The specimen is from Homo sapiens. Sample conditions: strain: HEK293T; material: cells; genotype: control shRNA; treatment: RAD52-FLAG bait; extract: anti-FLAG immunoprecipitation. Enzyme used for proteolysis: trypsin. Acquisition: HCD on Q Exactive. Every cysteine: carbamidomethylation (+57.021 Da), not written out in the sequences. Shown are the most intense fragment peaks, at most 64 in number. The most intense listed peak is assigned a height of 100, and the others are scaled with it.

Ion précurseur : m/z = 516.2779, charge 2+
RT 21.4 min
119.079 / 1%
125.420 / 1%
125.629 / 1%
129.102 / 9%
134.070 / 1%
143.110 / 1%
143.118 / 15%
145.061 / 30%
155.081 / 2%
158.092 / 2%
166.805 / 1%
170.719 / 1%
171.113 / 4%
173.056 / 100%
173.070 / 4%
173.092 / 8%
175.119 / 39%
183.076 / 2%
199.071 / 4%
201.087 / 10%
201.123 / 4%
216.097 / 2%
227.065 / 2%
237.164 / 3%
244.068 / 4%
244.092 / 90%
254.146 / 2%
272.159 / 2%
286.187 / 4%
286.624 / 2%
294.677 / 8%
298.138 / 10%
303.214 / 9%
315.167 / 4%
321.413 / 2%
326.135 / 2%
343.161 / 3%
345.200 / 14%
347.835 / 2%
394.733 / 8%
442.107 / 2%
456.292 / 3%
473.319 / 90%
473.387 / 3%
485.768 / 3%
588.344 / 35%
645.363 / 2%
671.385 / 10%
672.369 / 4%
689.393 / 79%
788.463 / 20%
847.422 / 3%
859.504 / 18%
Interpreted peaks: y1+ (175.119), y2+ (303.214), y4+ (473.319), y4++ (237.164), y5+ (588.344), y5++ (294.677), y6+ (689.393), y6++ (345.200), y7+ (788.463), y7++ (394.733), y8+ (859.504), b1+ (173.056), b2+ (244.092), b3+ (343.161), y1-NH3+ (158.092), y2-NH3+ (286.187), y4-NH3+ (456.292), y6-H2O+ (671.385), y6-NH3+ (672.369), a1+ (145.061), a2+ (216.097), a3+ (315.167), int AV-CO (143.118), int AV (171.113), int VT (201.123), int AVT (272.159)
Peptide candidates:
1. [Carbamyl]-EAVTDGLKR	0.90
Molecular formula: C42H74N14O16; Precursor mass error: +0.5 ppm; Cleavages seen: 7 of 8; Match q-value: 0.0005; Protein match: DNA repair protein RAD52 homolog (RAD52, P43351); Neutral mass: 1030.541 Da; Order taken from the database: G6-L7